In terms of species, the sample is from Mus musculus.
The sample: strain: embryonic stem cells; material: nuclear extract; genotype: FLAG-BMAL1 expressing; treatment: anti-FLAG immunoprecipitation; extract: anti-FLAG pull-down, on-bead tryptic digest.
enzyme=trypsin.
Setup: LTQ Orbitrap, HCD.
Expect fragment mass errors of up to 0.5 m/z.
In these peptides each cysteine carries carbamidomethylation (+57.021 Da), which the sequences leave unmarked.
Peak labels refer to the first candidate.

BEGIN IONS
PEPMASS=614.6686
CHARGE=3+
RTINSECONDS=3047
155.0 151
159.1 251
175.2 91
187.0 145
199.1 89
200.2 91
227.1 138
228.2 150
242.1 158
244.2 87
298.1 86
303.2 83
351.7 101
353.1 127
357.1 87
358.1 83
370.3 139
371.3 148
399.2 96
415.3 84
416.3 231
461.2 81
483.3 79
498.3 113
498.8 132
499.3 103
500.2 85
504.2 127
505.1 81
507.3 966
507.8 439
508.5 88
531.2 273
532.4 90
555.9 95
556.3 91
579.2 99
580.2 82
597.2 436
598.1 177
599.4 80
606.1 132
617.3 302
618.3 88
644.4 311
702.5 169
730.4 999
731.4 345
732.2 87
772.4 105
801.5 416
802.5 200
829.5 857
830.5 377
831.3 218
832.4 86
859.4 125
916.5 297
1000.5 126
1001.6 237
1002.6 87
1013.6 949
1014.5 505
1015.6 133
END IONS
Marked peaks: 730.4 = b6; 507.3 = y10²⁺; 1013.6 = y10; 829.5 = b7; 1014.5 = y10 isotope; 801.5 = a7; 830.5 = b7 isotope; 731.4 = b6 isotope; 644.4 = y6; 617.3 = b5; 916.5 = y9; 531.2 = y5; 416.3 = y4; 228.2 = y2-H2O; 504.2 = b4; 859.4 = y8; 772.4 = y7; 399.2 = y4-NH3; 175.2 = y1; 532.4 = y5 isotope; 618.3 = b5 isotope; 415.3 = b7²⁺; 303.2 = y3; 483.3 = b9-H2O²⁺
Ranked matches:
* MRSELLVPGSQLDLGAR | 0.99
Modifications: none
Formula: C78H136N24O25S
Calculated monoisotopic mass: 1840.9829 Da
Error: +0.6 ppm
Share of listed intensity explained: 59%
Bonds covered: 12 of 16
Source protein: Processing of 1, ribonuclease P/MRP family, (S. cerevisiae) (Pop1, Q8K205)
Position in protein: 605-621
Protein's organism: Mus musculus
Residues whose order the peaks leave open: M1-E4, G15-A16